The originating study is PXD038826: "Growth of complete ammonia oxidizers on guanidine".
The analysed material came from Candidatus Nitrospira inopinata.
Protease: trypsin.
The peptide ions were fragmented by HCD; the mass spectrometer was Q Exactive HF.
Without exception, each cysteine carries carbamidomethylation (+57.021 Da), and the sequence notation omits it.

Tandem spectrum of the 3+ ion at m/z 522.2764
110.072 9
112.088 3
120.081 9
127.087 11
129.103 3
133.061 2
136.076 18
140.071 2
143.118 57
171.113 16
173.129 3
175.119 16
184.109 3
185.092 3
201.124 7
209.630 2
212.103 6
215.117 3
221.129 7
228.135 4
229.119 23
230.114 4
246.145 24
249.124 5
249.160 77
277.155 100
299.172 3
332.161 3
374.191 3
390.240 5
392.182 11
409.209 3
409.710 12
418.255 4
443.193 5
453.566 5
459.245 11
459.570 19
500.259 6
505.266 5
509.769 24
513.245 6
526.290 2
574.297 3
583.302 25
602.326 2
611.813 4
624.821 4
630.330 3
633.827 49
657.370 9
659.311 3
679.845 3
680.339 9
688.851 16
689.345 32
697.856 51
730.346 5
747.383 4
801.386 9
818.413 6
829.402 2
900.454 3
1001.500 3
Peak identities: y1 = 175.12, y3 = 418.26, y3^2 = 209.63, y6 = 747.38, y6^2 = 374.19, y7 = 818.41, y7^2 = 409.71, y8^2 = 459.25, y9^2 = 509.77, y10^2 = 583.30, y11^2 = 633.83, y12^2 = 697.86, b2 = 171.11, b3 = 299.17, y5-NH3 = 659.31, y6-NH3 = 730.35, y7-NH3 = 801.39, y8-NH3 = 900.45, y10-H2O^2 = 574.30, y11-H2O^2 = 624.82, y12-H2O^2 = 688.85, y12-NH3^2 = 689.35, b6-H2O = 630.33, b10-NH3 = 1001.50, a2 = 143.12, int TV-CO = 173.13, int TV = 201.12, int QT-H2O = 212.10, int TF-CO = 221.13, int VQ = 228.14, int QT = 230.11, int TF = 249.12, immonium R-NH3 = 112.09, immonium F = 120.08
Possible peptides:
1) AVQTFTVAAEESRR | 0.99
Modifications: none
Elemental formula: C66H109N21O23
Theoretical neutral mass: 1563.8005 Da
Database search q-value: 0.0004
Protein: Lactaldehyde dehydrogenase (NITINOP_0497, A0A0S4KLY7)
Protein's organism: Candidatus Nitrospira
Neutral mass: 1563.807 Da
Order not shown by the fragments: A1-V2, A9-E11, S12-R13